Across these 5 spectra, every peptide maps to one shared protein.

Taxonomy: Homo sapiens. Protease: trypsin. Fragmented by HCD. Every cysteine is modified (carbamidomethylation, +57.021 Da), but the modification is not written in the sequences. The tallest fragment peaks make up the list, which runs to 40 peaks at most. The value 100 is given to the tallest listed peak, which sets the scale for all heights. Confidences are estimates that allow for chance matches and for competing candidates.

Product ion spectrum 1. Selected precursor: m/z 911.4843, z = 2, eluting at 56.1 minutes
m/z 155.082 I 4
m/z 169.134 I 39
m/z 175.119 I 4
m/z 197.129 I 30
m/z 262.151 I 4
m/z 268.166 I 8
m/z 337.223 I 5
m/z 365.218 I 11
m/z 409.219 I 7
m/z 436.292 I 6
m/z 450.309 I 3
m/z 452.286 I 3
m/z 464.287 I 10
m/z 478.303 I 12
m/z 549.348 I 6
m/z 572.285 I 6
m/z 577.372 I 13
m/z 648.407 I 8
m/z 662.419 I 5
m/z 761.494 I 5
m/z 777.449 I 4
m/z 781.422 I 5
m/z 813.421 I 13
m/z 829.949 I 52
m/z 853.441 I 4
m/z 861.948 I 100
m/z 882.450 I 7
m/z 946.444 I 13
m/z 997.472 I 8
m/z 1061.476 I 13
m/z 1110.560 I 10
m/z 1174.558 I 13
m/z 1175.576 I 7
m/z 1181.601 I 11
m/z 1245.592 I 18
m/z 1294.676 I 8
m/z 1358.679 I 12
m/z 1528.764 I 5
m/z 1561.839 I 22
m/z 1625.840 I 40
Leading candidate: VPPGLLALDNM[+15.9949]LYFSR - 0.99
Peak identities:
mz,ion
175.12,y1
262.15,y2
409.22,y3
572.29,y4
946.44,y7
1061.48,y8
1174.56,y9
1245.59,y10
1358.68,y11
1625.84,y14
813.42,y14++
861.95,y15++
197.13,b2
464.29,b5
577.37,b6
648.41,b7
761.49,b8
882.45,y7-CH4SO
997.47,y8-CH4SO
1110.56,y9-CH4SO
1181.60,y10-CH4SO
1294.68,y11-CH4SO
1561.84,y14-CH4SO
781.42,y14-CH4SO++
829.95,y15-CH4SO++
853.44,y15-NH3++
169.13,a2
436.29,a5
155.08,int. PG
268.17,int. PGL
365.22,int. PPGL
452.29,int. PGLLA
478.30,int. PPGLL

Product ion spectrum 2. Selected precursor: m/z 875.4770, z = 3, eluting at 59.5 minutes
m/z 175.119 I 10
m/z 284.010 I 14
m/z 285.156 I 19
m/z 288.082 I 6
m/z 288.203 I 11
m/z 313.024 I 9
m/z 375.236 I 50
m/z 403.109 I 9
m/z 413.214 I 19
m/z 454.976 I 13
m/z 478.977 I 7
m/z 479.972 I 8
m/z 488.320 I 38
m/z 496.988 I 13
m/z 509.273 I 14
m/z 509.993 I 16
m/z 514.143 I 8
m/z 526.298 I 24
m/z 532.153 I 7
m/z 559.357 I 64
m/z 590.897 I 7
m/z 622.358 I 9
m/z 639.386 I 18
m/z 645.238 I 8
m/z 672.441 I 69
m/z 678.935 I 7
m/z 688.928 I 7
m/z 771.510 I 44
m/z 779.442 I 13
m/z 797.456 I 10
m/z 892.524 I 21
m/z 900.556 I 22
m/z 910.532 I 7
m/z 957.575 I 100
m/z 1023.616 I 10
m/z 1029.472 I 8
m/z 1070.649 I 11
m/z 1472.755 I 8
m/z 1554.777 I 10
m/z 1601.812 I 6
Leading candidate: NGLQILGTIIEDGDDLGEVLALSLR - 0.99
Peak identities:
mz,ion
175.12,y1
288.20,y2
375.24,y3
488.32,y4
559.36,y5
672.44,y6
771.51,y7
900.56,y8
957.58,y9
1070.65,y10
1472.76,y14
1601.81,y15
285.16,b3
413.21,b4
526.30,b5
639.39,b6
797.46,b8
910.53,b9
1023.62,b10
1554.78,b15
509.27,b5-NH3
622.36,b6-NH3
779.44,b8-H2O
892.52,b9-H2O
288.08,int. DGD
403.11,int. DGDD

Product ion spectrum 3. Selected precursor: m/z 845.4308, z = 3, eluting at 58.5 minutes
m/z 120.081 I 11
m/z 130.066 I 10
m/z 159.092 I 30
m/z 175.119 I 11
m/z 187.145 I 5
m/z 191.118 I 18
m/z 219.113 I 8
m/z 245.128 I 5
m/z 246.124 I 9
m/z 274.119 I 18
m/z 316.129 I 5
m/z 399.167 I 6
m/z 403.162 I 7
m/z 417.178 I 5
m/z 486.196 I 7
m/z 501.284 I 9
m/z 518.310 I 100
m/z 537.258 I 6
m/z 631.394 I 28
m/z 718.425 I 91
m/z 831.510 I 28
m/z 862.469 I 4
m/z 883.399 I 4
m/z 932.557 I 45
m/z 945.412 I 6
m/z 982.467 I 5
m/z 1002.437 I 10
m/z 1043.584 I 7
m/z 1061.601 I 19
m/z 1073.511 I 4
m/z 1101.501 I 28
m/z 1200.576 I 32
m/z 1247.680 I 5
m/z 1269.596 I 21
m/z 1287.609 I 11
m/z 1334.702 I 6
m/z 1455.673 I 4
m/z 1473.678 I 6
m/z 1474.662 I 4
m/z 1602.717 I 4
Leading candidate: AFSELMEHGVVSWETLSIPFVR - 0.99
Peak identities:
mz,ion
175.12,y1
518.31,y4
631.39,y5
718.43,y6
831.51,y7
932.56,y8
1061.60,y9
1247.68,y10
1334.70,y11
219.11,b2
945.41,b8
1002.44,b9
1101.50,b10
1200.58,b11
1287.61,b12
1473.68,b13
1602.72,b14
501.28,y4-NH3
1043.58,y9-H2O
417.18,b4-H2O
1269.60,b12-H2O
1455.67,b13-H2O
191.12,a2
1073.51,a10
245.13,int. PF
246.12,int. SW-CO
274.12,int. SW
316.13,int. WE
403.16,int. SWE
120.08,F immonium
159.09,W immonium

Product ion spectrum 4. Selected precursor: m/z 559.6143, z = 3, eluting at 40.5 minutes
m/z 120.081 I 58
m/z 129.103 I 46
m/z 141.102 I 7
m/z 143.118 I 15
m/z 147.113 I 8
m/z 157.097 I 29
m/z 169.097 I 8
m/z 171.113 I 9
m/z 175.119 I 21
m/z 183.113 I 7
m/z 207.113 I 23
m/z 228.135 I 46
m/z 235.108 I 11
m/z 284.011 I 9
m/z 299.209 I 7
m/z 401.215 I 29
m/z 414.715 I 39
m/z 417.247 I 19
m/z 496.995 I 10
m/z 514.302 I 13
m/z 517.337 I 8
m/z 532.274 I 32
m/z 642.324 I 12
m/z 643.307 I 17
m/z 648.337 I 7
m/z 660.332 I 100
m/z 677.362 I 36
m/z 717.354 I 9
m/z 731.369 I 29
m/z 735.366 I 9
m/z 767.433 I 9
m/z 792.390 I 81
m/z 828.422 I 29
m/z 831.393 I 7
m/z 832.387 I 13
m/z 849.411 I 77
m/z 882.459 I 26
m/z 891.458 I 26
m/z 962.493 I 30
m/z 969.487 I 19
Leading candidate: KLGFSN[+0.9840]SNPAQDLER - 0.98
Peak identities:
mz,ion
175.12,y1
417.25,y3
532.27,y4
660.33,y5
731.37,y6
828.42,y7
414.72,y7++
299.21,b3
648.34,b6
735.37,b7
849.41,b8
642.32,y5-H2O
643.31,y5-NH3
141.10,b3-H2O++
717.35,b7-H2O
831.39,b8-H2O
832.39,b8-NH3
143.12,int. LG-CO
169.10,int. PA
171.11,int. LG
207.11,int. FS-CO
235.11,int. FS
120.08,F immonium

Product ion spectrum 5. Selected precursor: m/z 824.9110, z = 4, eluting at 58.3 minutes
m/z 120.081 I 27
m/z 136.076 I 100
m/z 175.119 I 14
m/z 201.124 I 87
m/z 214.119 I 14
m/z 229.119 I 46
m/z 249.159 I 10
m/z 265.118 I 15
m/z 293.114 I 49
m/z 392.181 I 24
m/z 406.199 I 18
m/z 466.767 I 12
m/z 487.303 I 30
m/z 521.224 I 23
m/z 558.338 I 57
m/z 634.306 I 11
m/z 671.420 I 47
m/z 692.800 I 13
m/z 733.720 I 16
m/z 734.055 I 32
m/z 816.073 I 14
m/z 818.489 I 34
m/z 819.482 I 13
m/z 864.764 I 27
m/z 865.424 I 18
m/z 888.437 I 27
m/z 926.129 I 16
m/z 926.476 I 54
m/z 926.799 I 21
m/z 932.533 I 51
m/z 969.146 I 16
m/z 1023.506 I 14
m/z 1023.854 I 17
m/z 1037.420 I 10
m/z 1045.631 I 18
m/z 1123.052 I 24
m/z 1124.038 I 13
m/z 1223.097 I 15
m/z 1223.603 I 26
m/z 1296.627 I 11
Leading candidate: DLYELAFSISYDRGEEEAYLNFIAPSKR - 0.99
Peak identities:
mz,ion
175.12,y1
487.30,y4
558.34,y5
671.42,y6
818.49,y7
932.53,y8
466.77,y8++
1045.63,y9
1123.05,y19++
1223.10,y21++
1296.63,y22++
864.76,y22+++
888.44,y23+++
926.13,y24+++
969.15,y25+++
1023.51,y26+++
229.12,b2
392.18,b3
521.22,b4
634.31,b5
201.12,a2
265.12,int. YE-CO
293.11,int. YE
406.20,int. LYE
120.08,F immonium
136.08,Y immonium
1223.60,y21++ iso1

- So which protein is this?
  Engulfment and cell motility protein 3 (ELMO3, Q96BJ8).

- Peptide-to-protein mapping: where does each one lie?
  NGLQILGTIIEDGDDLGEVLALSLR (124-148), AFSELMEHGVVSWETLSIPFVR (149-170), KLGFSNSNPAQDLER (346-360), VPPGLLALDNMLYFSR (361-376), DLYELAFSISYDRGEEEAYLNFIAPSKR (622-649).

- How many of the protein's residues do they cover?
  Residue count: 106 covered of 720 total (15%).